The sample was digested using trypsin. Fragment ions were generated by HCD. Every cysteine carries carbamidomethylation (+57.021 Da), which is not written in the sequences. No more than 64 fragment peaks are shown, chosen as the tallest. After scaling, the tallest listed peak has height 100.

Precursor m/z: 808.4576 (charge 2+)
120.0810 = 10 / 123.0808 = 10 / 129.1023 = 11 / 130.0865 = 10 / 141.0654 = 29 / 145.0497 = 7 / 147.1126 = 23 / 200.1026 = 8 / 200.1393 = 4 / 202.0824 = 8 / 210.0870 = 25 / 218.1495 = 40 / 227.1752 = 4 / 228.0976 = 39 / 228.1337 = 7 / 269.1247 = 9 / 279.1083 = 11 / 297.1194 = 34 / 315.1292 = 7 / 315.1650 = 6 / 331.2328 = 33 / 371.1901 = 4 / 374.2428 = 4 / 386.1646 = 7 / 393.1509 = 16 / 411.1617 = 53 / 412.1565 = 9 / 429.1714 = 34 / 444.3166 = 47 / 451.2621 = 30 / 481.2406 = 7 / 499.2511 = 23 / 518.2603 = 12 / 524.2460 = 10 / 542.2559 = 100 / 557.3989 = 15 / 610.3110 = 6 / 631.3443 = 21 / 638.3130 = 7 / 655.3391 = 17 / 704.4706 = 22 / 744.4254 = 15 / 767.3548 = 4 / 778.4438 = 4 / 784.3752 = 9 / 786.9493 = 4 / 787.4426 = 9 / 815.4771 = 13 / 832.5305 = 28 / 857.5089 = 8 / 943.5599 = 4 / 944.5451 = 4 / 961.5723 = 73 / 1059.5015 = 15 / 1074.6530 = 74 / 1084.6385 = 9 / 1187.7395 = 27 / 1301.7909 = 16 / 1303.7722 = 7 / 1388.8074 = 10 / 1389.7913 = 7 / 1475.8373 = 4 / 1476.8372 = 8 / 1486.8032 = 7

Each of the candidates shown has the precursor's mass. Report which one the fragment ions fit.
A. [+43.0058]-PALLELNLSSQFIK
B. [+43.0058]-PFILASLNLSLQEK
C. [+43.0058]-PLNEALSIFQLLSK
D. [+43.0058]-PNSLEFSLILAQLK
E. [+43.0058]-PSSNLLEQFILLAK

E

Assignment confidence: 99%
What each peak is:
  120.0810 imm F
  129.1023 y1-H2O+
  130.0865 y1-NH3+
  141.0654 b1+
  147.1126 y1+
  200.1026 a2+
  200.1393 y2-H2O+
  202.0824 int SN
  210.0870 b2-H2O+
  218.1495 y2+
  227.1752 int LL
  228.0976 b2+
  228.1337 int NL
  297.1194 b3-H2O+
  315.1292 b3+
  315.1650 int SNL
  331.2328 y3+
  371.1901 int LEQ
  374.2428 int FIL
  411.1617 b4-H2O+
  429.1714 b4+
  444.3166 y4+
  518.2603 int LEQF
  524.2460 b5-H2O+
  542.2559 b5+
  557.3989 y5+
  638.3130 b6-NH3+
  655.3391 b6+
  704.4706 y6+
  767.3548 b7-NH3+
  784.3752 b7+
  832.5305 y7+
  943.5599 y8-H2O+
  944.5451 y8-NH3+
  961.5723 y8+
  1059.5015 b9+
  1074.6530 y9+
  1187.7395 y10+
  1301.7909 y11+
  1388.8074 y12+
  1475.8373 y13+